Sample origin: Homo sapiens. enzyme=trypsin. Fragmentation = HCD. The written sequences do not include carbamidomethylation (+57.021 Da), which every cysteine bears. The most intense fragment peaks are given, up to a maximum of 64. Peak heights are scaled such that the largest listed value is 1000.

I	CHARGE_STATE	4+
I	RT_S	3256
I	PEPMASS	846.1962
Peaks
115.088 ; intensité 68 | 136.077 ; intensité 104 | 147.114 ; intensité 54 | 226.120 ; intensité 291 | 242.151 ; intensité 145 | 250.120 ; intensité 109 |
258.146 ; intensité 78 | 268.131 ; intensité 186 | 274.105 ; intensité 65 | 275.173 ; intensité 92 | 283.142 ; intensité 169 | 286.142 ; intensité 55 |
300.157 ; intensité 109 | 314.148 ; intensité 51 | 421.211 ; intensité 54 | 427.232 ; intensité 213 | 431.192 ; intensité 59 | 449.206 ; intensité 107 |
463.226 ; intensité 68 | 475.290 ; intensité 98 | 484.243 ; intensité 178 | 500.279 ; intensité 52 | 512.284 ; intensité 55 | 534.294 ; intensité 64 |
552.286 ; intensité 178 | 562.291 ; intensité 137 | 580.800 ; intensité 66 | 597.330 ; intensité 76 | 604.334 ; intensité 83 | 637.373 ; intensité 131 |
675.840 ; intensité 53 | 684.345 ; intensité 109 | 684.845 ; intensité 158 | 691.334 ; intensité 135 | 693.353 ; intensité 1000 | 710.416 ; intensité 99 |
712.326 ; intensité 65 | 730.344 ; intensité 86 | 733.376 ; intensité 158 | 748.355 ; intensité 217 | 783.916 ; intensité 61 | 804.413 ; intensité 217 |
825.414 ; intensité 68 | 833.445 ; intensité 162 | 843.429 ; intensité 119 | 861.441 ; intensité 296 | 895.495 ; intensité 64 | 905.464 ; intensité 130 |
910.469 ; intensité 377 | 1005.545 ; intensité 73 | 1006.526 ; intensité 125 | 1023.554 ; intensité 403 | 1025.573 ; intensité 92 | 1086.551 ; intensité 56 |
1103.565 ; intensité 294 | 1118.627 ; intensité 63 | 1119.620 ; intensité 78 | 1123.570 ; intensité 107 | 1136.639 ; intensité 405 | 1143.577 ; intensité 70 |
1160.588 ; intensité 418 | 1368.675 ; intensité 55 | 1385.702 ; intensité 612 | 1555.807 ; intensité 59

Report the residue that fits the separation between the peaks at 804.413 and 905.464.
The gap equals 101.051 and corresponds to threonine (T), which has a residue mass of 101.048.

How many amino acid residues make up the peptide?
Length: 32 residues.

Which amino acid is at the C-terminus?
Lysine (K).

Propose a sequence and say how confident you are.
LQGQPISADLLPSTYIEGLPQGPTTAEETVQK [99%]

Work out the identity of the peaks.
693.353: y13^2 | 1385.702: y13 | 1160.588: y11 | 1136.639: b11 | 1023.554: b10 | 910.469: b9 | 1103.565: y10 | 226.120: int. QP | 804.413: y7 | 427.232: b4 | 268.131: int. PST-H2O | 484.243: int. PISAD | 552.286: y10^2 | 283.142: int. GQP | 684.845: y13-NH3^2 | 733.376: y6 | 242.151: b2 | 562.291: int. PSTYI | 691.334: int. PSTYIE | 637.373: b6 | 905.464: y8 | 1006.526: b10-NH3 | 300.157: int. ADL | 684.345: y13-H2O^2 | 449.206: int. PSTY | 1123.570: y21^2 | 136.077: immonium Y | 475.290: y4 | 275.173: y2 | 604.334: y5 | 258.146: y2-NH3 | 1119.620: b11-NH3 | 597.330: int. PISADL | 1005.545: b10-H2O | 580.800: y11^2 | 274.105: int. SAD | 1118.627: b11-H2O | 1555.807: y15 | 1368.675: y13-NH3 | 286.142: int. PST | 147.114: y1 | 314.148: int. QGQ

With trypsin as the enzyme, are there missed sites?
No.